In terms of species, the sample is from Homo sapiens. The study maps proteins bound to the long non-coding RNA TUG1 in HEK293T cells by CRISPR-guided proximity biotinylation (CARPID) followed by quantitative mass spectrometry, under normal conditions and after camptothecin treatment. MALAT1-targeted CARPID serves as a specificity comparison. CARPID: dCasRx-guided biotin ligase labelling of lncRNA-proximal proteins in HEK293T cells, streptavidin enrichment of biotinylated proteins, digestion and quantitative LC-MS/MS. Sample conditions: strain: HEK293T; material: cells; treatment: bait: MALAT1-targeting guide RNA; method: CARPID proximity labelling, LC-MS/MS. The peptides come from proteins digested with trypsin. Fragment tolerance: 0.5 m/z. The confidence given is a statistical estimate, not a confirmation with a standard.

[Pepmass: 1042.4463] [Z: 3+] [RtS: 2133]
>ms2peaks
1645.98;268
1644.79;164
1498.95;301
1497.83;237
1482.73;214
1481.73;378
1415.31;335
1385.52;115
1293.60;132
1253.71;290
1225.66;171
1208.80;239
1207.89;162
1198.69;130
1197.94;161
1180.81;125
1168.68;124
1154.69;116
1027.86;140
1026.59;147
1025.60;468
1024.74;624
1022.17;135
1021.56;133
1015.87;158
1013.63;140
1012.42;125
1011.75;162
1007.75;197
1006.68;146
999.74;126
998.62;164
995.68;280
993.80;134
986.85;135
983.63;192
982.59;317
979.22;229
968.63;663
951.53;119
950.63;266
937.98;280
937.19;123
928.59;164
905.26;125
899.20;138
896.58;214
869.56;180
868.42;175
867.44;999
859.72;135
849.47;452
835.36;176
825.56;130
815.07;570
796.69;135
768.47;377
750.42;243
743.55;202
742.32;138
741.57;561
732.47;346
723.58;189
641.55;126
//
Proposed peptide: VVVPATEEEAEVDEFPTDGEM[Oxidation]SAQ[Deamidated]EEDR
Certainty: 80%
Explained peaks:
- 835.36: y7
- 982.59: y8
- 1168.68: y10
- 1481.73: y13
- 741.57: y13²⁺
- 815.07: y14²⁺
- 937.19: y16²⁺
- 986.85: y17²⁺
- 825.56: b8
- 1154.69: b11
- 1253.71: b12
- 1497.83: b14
- 1644.79: b15
- 1180.81: b22-H2O²⁺
- 983.63: y8 13C
- 1482.73: y13 13C